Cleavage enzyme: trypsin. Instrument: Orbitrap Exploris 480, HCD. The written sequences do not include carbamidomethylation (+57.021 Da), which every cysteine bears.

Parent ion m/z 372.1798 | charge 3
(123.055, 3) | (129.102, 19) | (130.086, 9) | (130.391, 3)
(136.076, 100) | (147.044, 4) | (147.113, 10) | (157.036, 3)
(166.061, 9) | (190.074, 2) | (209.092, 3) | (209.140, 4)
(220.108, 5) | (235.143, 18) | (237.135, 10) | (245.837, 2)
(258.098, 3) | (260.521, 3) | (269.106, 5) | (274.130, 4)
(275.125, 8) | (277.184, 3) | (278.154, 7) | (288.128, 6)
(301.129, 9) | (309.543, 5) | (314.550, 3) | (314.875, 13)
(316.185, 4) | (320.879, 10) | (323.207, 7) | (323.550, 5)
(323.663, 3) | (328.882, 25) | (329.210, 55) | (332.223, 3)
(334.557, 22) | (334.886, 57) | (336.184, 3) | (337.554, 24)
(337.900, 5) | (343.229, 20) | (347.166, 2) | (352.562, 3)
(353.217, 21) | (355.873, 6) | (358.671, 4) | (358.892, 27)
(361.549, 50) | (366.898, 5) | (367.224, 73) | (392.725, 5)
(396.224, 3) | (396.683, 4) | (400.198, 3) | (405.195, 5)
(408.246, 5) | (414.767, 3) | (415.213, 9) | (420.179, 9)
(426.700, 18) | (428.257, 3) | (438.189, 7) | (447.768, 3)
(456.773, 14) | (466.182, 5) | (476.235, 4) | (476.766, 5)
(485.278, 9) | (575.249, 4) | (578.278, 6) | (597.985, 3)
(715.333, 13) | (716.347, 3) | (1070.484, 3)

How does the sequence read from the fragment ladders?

The precursor appears at m/z 372.1798 with charge 3+; its neutral mass is 1113.518 Da.

Reading the y ions from the C-terminus, with water plus a proton (19.018) as the start:
y1 147.113: +128.095 = K
y2 278.154: +131.041 = M
y3 415.213: +137.059 = H
y4 578.278: +163.065 = Y
y5 715.333: +137.055 = H
Interval from the last y ion to the full peptide (MH+): 399.19 = an open gap

Putting the steps together: <399.19>HYHMK. This is not a full sequence.

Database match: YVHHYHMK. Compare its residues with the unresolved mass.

399.19 Da is YVH, whose residues add up to 399.191.
The whole peptide comes to 1113.518 Da, against 1113.518 measured.

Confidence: 99%
Assigned peaks: 129.10 (y1-H2O), 130.09 (y1-NH3), 136.08 (immonium Y), 147.11 (y1), 235.14 (a2), 278.15 (y2), 400.20 (b3), 415.21 (y3), 426.70 (y6²⁺), 438.19 (internal-HHY), 476.24 (y7²⁺), 575.25 (internal-HHYH), 578.28 (y4), 715.33 (y5)